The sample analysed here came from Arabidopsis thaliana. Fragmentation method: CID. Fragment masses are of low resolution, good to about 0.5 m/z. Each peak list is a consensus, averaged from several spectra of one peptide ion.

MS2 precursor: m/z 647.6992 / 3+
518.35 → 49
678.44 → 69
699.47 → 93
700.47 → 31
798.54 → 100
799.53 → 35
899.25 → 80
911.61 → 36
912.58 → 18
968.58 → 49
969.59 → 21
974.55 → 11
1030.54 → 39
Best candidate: (itraq4)-VENIVVIGHSAC(cam)GGIK(itraq4)
Match probability: 90%
Share of listed intensity explained: 86%
Bond coverage: 6 of 15
Peaks accounted for: y4 = 518.35; y5 = 678.44; y9 = 1030.54; b5 = 699.47; b6 = 798.54; b7 = 911.61; b8 = 968.58; b5 isotope = 700.47; b6 isotope = 799.53; b7 isotope = 912.58; b8 isotope = 969.59